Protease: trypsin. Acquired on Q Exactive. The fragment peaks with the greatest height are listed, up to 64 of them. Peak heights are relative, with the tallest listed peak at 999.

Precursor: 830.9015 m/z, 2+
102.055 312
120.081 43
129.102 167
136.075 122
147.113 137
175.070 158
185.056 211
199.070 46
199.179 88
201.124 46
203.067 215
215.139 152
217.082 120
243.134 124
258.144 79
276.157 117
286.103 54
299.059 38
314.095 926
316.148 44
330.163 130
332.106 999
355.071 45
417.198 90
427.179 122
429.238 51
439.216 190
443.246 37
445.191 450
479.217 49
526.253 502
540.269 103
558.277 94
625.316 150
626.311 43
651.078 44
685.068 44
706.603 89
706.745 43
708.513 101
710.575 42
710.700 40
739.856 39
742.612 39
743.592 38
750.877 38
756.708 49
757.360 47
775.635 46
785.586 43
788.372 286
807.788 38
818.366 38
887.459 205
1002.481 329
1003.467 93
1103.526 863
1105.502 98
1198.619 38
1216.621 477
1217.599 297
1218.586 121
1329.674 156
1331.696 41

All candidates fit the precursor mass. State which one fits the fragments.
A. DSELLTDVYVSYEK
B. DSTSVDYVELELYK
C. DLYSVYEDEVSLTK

A, peptide DSELLTDVYVSYEK. Number of matched b and y ions: 15 for A, 2 for B and 2 for C.

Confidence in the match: 0.99
Labelled peaks:
102.055 → E immonium
129.102 → y1-18
136.075 → Y immonium
147.113 → y1
175.070 → a2
185.056 → b2-18
199.070 → SE-18 internal
203.067 → b2
215.139 → LT internal
217.082 → SE internal
243.134 → EL internal
258.144 → y2-18
276.157 → y2
314.095 → b3-18
316.148 → TDV internal
332.106 → b3
417.198 → a4
427.179 → b4-18
429.238 → LTDV internal
439.216 → y3
445.191 → b4
479.217 → TDVY internal
526.253 → y4
540.269 → b5-18
558.277 → b5
625.316 → y5
788.372 → y6
887.459 → y7
1002.481 → y8
1103.526 → y9
1198.619 → y10-18
1216.621 → y10
1329.674 → y11